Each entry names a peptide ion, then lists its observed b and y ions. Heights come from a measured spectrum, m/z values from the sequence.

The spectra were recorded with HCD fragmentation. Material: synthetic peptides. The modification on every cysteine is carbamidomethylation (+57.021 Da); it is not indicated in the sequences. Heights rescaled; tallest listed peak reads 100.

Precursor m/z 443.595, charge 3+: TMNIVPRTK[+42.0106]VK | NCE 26
(869.5567 7) [y7]
(770.4883 16) [y6]
(614.3657 18) [y10++]
(548.8455 100) [y9++]
(491.8240 12) [y8++]
(435.2820 12) [y7++]
(385.7478 7) [y6++]
(347.1384 2) [b3]
(246.1812 1) [y2]
(233.0954 7) [b2]
(147.1128 3) [y1]

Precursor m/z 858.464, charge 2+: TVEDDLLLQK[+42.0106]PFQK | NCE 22
(1569.8159 3) [b13]
(1515.8053 6) [y12]
(1441.7573 1) [b12]
(1386.7627 5) [y11]
(1271.7358 3) [y10]
(1197.6361 26) [b10]
(1156.7089 5) [y9]
(1043.6248 28) [y8]
(1027.5306 11) [b9]
(930.5407 55) [y7]
(899.4720 15) [b8]
(817.4567 50) [y6]
(786.3880 21) [b7]
(758.4063 11) [y12++]
(689.3981 52) [y5]
(673.3039 18) [b6]
(560.2198 8) [b5]
(519.2925 100) [y4]
(445.1929 5) [b4]
(422.2398 3) [y3]
(330.1660 6) [b3]
(275.1714 5) [y2]
(201.1234 13) [b2]
(147.1128 14) [y1]

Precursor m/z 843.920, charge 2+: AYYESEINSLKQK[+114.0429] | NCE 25
(1452.7329 20) [y11]
(1426.6849 24) [b12]
(1298.6263 5) [b11]
(1289.6696 40) [y10]
(1170.5314 9) [b10]
(1160.6270 76) [y9]
(1073.5950 32) [y8]
(1057.4473 11) [b9]
(970.4153 8) [b8]
(944.5524 63) [y7]
(856.3723 19) [b7]
(831.4683 100) [y6]
(808.4017 10) [y12++]
(743.2883 28) [b6]
(726.8701 72) [y11++]
(717.4254 44) [y5]
(645.3384 11) [y10++]
(630.3933 20) [y4]
(614.2457 9) [b5]
(580.8171 5) [y9++]
(527.2136 27) [b4]
(517.3093 61) [y3]
(398.1711 33) [b3]
(389.2143 35) [y2]
(261.1557 44) [y1]
(235.1077 37) [b2]

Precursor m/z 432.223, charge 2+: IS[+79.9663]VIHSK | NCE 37
(750.3546 2) [y6]
(583.3562 6) [y5]
(484.2878 28) [y4]
(371.2037 100) [y3]
(281.0897 5) [b2]
(242.6475 4) [y4++]
(234.1448 31) [y2]
(147.1128 11) [y1]

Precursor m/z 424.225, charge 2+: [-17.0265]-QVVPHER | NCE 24
(673.3304 1) [b6]
(637.3416 1) [y5]
(544.2878 1) [b5]
(538.2732 52) [y4]
(441.2205 8) [y3]
(319.1745 7) [y5++]
(310.1761 5) [b3]
(304.1616 5) [y2]
(269.6403 100) [y4++]
(211.1077 1) [b2]
(175.1190 2) [y1]

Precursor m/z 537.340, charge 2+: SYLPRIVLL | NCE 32
(942.5771 20) [b8]
(829.4930 32) [b7]
(823.5764 38) [y7]
(730.4246 10) [b6]
(710.4923 100) [y6]
(617.3406 4) [b5]
(613.4396 2) [y5]
(364.1867 4) [b3]
(251.1026 40) [b2]
(245.1860 12) [y2]
(132.1019 16) [y1]

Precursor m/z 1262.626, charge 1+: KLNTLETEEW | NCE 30
(1134.5314 2) [y9]
(1058.5364 100) [b9]
(929.4938 80) [b8]
(907.4044 2) [y7]
(800.4512 45) [b7]
(699.4036 96) [b6]
(693.2726 3) [y5]
(570.3610 67) [b5]
(564.2300 5) [y4]
(463.1823 2) [y3]
(457.2769 29) [b4]
(356.2292 30) [b3]
(334.1397 6) [y2]
(242.1863 8) [b2]
(205.0972 6) [y1]

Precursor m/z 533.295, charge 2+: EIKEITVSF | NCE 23
(900.5037 23) [b8]
(823.4560 5) [y7]
(813.4716 54) [b7]
(714.4033 12) [b6]
(613.3555 4) [b5]
(453.2344 2) [y4]
(450.7555 9) [b8++]
(407.2395 3) [b7++]
(352.1867 6) [y3]
(253.1183 100) [y2]
(243.1339 2) [b2]
(166.0863 43) [y1]

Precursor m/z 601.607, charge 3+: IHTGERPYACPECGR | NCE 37
(1109.4503 22) [y9]
(1012.3975 3) [y8]
(849.3342 6) [y7]
(845.3647 7) [y14++]
(778.2971 7) [y6]
(776.8352 100) [y13++]
(726.3113 30) [y12++]
(697.8006 2) [y11++]
(633.2794 8) [y10++]
(618.2664 15) [y5]
(555.2288 4) [y9++]
(521.2137 2) [y4]
(392.1711 10) [y3]
(352.1979 2) [b3]
(309.6368 2) [y5++]
(251.1503 32) [b2]
(232.1404 2) [y2]
(175.1190 4) [y1]